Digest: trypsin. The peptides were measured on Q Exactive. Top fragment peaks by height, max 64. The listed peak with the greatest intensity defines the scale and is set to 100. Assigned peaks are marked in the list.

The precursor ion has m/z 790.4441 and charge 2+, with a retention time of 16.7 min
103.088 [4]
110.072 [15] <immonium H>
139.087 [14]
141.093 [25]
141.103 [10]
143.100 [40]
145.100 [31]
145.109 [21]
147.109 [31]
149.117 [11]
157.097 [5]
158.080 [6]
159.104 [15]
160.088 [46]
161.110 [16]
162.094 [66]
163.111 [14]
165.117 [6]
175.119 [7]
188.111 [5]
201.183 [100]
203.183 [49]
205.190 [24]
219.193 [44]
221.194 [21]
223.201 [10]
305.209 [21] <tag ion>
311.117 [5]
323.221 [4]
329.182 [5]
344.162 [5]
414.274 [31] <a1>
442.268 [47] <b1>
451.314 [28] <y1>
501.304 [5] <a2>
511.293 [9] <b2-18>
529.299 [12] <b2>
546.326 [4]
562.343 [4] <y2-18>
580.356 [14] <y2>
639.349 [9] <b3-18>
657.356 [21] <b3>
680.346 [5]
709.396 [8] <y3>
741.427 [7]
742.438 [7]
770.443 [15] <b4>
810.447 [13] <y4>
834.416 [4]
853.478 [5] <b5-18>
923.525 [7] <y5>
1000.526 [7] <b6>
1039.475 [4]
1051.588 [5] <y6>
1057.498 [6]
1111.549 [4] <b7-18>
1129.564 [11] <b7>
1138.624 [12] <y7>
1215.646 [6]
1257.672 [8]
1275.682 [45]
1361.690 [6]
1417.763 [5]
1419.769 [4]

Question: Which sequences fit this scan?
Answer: [+304.2054]-HSQLTEEK[+304.2054]
ID confidence: almost certain, 99%

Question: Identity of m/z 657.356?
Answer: At m/z 657.356: b3, corresponding to the first 3 residues (HSQ), charge 1+.

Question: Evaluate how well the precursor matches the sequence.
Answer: Theoretical m/z 790.4486; mass error -5.7 ppm.

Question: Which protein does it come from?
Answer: Myosin-11 (MYH11, P35749), residues 882 to 889.